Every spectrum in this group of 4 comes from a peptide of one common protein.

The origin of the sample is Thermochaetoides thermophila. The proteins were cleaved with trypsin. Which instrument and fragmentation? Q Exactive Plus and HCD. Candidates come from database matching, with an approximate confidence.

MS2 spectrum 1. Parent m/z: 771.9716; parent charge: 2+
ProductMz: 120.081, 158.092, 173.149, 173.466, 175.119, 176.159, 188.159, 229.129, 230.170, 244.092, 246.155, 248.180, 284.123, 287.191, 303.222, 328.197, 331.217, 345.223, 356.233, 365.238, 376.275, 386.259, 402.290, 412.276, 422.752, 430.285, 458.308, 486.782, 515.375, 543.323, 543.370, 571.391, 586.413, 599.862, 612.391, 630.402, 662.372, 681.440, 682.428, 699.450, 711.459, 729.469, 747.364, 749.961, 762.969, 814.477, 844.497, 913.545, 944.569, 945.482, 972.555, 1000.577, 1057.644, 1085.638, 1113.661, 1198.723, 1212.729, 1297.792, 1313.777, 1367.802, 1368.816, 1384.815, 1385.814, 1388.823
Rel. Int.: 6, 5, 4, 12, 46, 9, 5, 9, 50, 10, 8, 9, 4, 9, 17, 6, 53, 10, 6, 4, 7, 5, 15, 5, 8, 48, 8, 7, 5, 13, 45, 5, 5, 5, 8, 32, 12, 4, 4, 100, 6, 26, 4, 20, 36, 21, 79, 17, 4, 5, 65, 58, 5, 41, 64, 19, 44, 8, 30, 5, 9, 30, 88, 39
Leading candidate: [+229.1629]-TVLSVDQIIVAR
ID confidence: 0.99
Matched peaks: 158.09 y1-NH3 | 175.12 y1 | 229.13 y2-NH3 | 230.17 tag ion | 244.09 internal DQ | 246.16 y2 | 303.22 a1 | 328.20 y3-NH3 | 331.22 b1 | 345.22 y3 | 402.29 a2 | 412.28 b2-H2O | 430.29 b2 | 458.31 y4 | 515.38 a3 | 543.37 b3 | 571.39 y5 | 612.39 b4-H2O | 630.40 b4 | 682.43 y6-NH3 | 699.45 y6 | 711.46 b5-H2O | 729.47 b5 | 762.97 precursor-H2O 2+ | 814.48 y7 | 844.50 b6 | 913.55 y8 | 972.56 b7 | 1000.58 y9 | 1057.64 a8 | 1085.64 b8 | 1113.66 y10 | 1198.72 b9 | 1212.73 y11 | 1297.79 b10 | 1368.82 b11

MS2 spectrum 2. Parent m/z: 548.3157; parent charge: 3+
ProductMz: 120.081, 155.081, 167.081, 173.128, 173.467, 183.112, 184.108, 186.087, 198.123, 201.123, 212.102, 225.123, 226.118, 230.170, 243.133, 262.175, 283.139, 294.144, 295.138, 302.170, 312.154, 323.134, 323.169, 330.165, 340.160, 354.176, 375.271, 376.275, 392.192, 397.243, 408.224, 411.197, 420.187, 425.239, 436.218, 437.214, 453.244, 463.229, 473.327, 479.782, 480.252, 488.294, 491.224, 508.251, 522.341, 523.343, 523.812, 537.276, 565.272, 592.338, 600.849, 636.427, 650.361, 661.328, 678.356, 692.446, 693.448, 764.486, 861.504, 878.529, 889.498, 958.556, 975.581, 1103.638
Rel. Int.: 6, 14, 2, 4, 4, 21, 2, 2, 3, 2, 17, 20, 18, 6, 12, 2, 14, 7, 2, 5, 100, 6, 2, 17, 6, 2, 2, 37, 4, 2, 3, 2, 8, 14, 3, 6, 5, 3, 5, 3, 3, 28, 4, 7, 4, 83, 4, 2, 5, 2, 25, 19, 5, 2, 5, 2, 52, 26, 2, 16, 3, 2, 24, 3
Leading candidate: [+42.0106]-SLSIPGAPNAGLFK[+229.1629]
ID confidence: 0.99
Matched peaks: 120.08 immonium F | 155.08 internal PG | 173.13 internal LS-CO | 183.11 internal LS-H2O | 184.11 internal PN-CO | 186.09 internal NA | 201.12 internal LS | 212.10 internal PN | 225.12 b2-H2O | 226.12 internal PGA | 230.17 tag ion | 243.13 b2 | 262.18 y2 2+ | 283.14 internal APN | 302.17 a3 | 312.15 b3-H2O | 323.17 internal PGAP | 330.17 b3 | 340.16 internal GAPN | 354.18 internal APNA | 376.28 y1 | 425.24 b4-H2O | 437.21 internal PGAPN | 453.24 internal PNAGL | 479.78 y7-NH3 2+ | 488.29 y7 2+ | 508.25 internal PGAPNA | 523.34 y2 | 523.81 y8 2+ | 592.34 y10-NH3 2+ | 600.85 y10 2+ | 636.43 y3 | 693.45 y4 | 764.49 y5 | 861.50 y6-NH3 | 878.53 y6 | 958.56 y7-NH3 | 975.58 y7 | 1103.64 y9

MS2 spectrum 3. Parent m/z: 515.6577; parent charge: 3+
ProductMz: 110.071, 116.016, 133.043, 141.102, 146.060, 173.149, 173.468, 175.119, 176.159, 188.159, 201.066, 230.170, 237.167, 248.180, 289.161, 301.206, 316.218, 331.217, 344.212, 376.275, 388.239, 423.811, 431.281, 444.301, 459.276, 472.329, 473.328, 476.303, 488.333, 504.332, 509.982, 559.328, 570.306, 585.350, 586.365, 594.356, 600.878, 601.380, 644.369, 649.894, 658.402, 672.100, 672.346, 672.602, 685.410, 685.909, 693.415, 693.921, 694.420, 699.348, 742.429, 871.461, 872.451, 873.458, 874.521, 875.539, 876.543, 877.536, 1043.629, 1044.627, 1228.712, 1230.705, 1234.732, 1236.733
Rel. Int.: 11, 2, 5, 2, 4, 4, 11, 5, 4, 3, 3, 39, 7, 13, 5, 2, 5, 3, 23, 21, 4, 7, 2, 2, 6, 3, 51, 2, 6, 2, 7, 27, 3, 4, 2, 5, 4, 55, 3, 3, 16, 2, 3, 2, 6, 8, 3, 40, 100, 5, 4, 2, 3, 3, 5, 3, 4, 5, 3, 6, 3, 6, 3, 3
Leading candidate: [+229.1629]-NPEELK[+229.1629]K[+229.1629]
ID confidence: 0.90
Matched peaks: 230.17 tag ion | 316.22 a1 | 344.21 b1 | 376.28 y1 | 423.81 y3 2+ | 488.33 y4 2+ | 509.98 precursor-NH3 3+ | 570.31 b3 | 585.35 b6 2+ | 601.38 y6 2+ | 699.35 b4

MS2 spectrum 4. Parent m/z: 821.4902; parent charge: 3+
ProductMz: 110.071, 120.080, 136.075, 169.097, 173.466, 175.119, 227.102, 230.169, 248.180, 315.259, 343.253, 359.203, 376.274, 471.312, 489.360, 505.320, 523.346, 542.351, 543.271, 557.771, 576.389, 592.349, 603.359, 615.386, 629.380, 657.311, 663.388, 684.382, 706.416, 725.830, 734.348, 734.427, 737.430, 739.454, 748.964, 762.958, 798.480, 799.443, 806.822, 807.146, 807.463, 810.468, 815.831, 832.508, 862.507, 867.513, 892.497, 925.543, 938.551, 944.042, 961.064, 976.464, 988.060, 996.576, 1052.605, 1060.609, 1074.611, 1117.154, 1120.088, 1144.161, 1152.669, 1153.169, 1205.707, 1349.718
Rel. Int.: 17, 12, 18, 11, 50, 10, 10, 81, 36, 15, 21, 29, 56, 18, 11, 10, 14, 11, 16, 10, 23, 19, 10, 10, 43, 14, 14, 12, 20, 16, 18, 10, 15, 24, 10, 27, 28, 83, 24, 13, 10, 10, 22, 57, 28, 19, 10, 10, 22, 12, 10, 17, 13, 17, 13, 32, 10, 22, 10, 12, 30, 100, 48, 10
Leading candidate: [+229.1629]-IQAAADK[+229.1629]TPGLAQYSIK[+229.1629]
ID confidence: 0.99
Matched peaks: 136.08 immonium Y | 230.17 tag ion | 315.26 a1 | 343.25 b1 | 376.27 y1 | 471.31 b2 | 489.36 y2 | 542.35 b3 | 576.39 y3 | 603.36 y9 2+ | 629.38 b8 2+ | 706.42 b10 2+ | 739.45 y4 | 762.96 b11 2+ | 798.48 b12 2+ | 799.44 b6 | 832.51 y11 2+ | 862.51 b13 2+ | 867.51 y5 | 925.54 y13 2+ | 938.55 y6 | 944.04 b14 2+ | 961.06 y14 2+ | 988.06 y15-NH3 2+ | 996.58 y15 2+ | 1060.61 y16 2+ | 1205.71 y9

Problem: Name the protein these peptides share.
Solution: T-complex protein 1 subunit theta-like protein (CTHT_0026160, G0S6B5, Chaetomium thermophilum).

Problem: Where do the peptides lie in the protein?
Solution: SLSIPGAPNAGLFK (2-15), NPEELKK (155-161), IQAAADKTPGLAQYSIK (423-439), TVLSVDQIIVAR (519-530).

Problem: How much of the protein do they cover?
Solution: The sequence coverage is 50 of 547 residues, equal to 9%.